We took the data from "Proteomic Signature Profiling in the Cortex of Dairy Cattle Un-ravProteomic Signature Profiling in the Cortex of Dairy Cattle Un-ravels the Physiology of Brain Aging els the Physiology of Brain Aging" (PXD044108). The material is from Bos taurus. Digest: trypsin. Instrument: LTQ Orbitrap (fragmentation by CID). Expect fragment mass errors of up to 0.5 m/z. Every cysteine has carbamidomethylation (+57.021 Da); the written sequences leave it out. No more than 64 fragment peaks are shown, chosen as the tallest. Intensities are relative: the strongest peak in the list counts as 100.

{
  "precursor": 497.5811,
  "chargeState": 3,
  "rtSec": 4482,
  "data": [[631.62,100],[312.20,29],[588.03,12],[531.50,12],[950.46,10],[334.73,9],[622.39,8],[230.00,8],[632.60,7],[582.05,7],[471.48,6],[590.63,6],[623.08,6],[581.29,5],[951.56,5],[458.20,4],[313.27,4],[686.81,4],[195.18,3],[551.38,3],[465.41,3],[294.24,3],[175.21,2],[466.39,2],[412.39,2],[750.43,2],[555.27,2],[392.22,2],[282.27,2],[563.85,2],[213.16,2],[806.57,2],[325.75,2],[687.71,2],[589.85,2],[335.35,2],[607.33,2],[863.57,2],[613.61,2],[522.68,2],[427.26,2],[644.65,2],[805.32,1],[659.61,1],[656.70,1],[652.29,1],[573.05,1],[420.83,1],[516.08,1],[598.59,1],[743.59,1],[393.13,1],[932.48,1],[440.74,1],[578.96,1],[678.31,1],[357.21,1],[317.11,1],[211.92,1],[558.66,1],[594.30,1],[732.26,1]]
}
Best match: TQSIYDDLKN[+0.9840]HR
Estimated probability: 98%
Modified residues: deamidation on N10; Precursor mass error: +3.6 ppm; Share of listed intensity explained: 62%; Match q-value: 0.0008; Protein: Amino acid transporter (SLC1A2, A0A3Q1MR13); Location: 530-541; Organism: Bos taurus; Measured neutral mass: 1489.721 Da; Order taken from the database: T1-Q2, Y5-D7, K9-N10
Fragment matches: [(175.21, "y1"), (312.20, "y2"), (555.27, "y4"), (334.73, "y5++"), (531.50, "y8++"), (588.03, "y9++"), (631.62, "y10++"), (230.00, "b2"), (590.63, "b10++"), (622.39, "y10-H2O++"), (581.29, "b10-H2O++")]